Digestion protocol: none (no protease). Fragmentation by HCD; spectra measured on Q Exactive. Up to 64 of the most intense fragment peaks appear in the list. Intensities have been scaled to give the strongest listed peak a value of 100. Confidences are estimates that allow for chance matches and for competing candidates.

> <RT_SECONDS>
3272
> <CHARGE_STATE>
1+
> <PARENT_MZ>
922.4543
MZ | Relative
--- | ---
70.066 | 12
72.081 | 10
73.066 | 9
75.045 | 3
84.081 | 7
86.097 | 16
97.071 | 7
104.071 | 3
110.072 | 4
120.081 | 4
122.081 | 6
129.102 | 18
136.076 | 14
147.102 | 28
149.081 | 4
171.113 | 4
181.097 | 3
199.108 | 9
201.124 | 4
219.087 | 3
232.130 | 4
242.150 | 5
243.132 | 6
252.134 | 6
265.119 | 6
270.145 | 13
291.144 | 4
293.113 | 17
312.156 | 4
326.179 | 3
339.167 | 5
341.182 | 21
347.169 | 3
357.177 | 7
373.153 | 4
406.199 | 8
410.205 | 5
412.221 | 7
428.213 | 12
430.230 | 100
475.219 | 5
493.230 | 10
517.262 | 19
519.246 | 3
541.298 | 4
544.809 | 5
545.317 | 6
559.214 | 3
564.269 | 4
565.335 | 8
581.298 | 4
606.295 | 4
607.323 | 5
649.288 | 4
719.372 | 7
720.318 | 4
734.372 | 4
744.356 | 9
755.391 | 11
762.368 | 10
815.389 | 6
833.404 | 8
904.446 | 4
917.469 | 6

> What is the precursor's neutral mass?
M = (m/z − 1.00728) × 1 = 921.447 Da.

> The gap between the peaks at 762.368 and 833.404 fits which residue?
For a gap of 71.036, the match is alanine (A), with residue mass 71.037.

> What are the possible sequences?
* YELSPTAAA, very strong, 99%

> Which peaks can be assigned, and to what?
- immonium P, 70.066
- immonium L/I, 86.097
- immonium Y, 136.076
- PT-CO internal, 171.113
- PT-H2O internal, 181.097
- PT internal, 199.108
- LS internal, 201.124
- y(3), 232.130
- EL internal, 243.132
- PTA-H2O internal, 252.134
- a(2), 265.119
- PTA internal, 270.145
- b(2), 293.113
- PTAA internal, 341.182
- SPTA internal, 357.177
- b(3), 406.199
- y(5)-H2O, 412.221
- y(5), 430.230
- b(4)-H2O, 475.219
- b(4), 493.230
- y(6), 517.262
- a(7), 734.372
- b(7)-H2O, 744.356
- b(7), 762.368
- b(8)-H2O, 815.389
- b(8), 833.404
- prec-H2O, 904.446

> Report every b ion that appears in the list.
b2, b3, b4, b7 and b8.